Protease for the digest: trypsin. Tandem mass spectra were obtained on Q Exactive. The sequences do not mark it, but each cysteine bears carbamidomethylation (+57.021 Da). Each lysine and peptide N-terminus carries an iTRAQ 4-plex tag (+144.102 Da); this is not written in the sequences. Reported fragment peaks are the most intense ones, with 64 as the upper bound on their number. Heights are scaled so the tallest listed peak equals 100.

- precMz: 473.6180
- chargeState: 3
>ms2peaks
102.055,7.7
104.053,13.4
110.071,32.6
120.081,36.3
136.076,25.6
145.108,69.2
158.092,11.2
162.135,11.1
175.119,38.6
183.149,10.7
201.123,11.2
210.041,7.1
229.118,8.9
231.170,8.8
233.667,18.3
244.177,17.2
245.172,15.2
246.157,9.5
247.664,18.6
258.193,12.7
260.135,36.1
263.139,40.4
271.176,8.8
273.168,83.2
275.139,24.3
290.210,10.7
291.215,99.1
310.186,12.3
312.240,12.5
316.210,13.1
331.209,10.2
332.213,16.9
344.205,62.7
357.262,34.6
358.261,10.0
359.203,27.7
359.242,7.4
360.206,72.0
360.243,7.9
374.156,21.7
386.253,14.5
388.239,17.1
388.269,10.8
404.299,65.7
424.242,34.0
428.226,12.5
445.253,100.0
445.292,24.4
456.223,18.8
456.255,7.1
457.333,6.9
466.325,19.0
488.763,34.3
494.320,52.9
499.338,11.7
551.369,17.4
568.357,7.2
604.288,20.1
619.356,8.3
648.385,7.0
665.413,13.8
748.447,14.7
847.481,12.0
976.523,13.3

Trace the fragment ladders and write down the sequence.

Precursor record: m/z 473.6180 | charge 3+ | neutral mass 1417.832 Da.

y ladder from the C-terminus, baseline water + proton = 19.018:
y1 291.215: +272.197 = K(+144.10)
y2 404.299: +113.084 = L/I
y3 551.369: +147.070 = F
y4 665.413: +114.044 = N
Mass difference, last y ion to MH+: 753.43 = an unresolved gap

Starting from a proton (1.007), the b series reads from the N-terminus:
b1 244.177: +243.170 = V with the terminal +144.10
b2 357.262: +113.085 = L/I
b3 494.320: +137.058 = H

Joining the ladders at b 494.320 and y 665.413: 260.11 = a gap that may be L/I + M(+15.99), or P + Y (this step gives no order)

Reading, N- to C-terminus: VLH[260.11]NFLK (unresolved stretches are given as masses). L = Leu or Ile.

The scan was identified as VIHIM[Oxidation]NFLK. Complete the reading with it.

260.11 Da is IM[Oxidation], whose residues add up to 260.119.
Its calculated mass is 1417.836 Da, and the precursor gives 1417.832.

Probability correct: 99%
Annotation: 291.215 is y1+ | 404.299 is y2+ | 551.369 is y3+ | 665.413 is y4+ | 244.177 is b1+ | 357.262 is b2+ | 494.320 is b3+ | 247.664 is b3++ | 648.385 is y4-NH3+ | 748.447 is y5-CH4SO+ | 466.325 is a3+ | 104.053 is imm(M) | 110.071 is imm(H) | 120.081 is imm(F) | 145.108 is whole tag